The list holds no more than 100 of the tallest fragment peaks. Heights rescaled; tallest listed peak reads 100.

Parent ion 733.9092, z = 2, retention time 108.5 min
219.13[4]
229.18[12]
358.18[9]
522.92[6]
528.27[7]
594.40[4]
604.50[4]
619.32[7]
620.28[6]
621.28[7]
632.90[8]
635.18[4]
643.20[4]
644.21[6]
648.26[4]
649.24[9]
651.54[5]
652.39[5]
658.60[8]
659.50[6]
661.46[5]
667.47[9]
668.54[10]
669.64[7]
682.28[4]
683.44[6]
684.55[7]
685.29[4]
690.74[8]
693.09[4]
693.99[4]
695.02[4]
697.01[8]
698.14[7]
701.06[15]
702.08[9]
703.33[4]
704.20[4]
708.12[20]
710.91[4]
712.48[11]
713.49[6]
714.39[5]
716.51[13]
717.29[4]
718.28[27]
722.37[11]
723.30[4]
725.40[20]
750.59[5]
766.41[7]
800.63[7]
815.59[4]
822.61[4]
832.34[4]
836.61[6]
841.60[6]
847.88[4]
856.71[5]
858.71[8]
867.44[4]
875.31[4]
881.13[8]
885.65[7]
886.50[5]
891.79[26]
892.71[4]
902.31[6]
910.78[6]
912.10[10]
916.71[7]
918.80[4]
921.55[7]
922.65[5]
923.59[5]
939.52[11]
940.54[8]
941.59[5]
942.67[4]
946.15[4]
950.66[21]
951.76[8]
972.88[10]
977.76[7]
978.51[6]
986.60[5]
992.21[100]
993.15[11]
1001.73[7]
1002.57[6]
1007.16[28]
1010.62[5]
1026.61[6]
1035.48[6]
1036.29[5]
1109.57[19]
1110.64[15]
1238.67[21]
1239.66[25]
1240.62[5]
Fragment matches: y2 = 229.18; y3 = 358.18; y5 = 528.27; b7 = 652.39; b10 = 939.52; b11 = 1010.62; b12 = 1109.57; b13 = 1238.67; b10-H2O = 921.55; b10+i = 940.54; b12+i = 1110.64
Candidate: VVLAPDGSTVAVEPL 0.90
Formula: C66H111N15O22; Calculated monoisotopic mass: 1465.8028 Da; Precursor error: +0.7 ppm; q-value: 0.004; Precursor neutral mass: 1465.804 Da; Cleavage: one end was not made by the enzyme; Order taken from the database: V1-G7, S8-V10, P14-L15

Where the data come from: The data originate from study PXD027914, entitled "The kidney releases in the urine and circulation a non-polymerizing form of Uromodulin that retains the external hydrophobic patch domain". The origin of the sample is Homo sapiens. Experimental condition: method: Orbitrap Fusion Lumos, chymotrypsin digest, CID. The proteins were cleaved with chymotrypsin. MS2 fragmentation method: CID. Fragment m/z values are accurate only to about 0.5.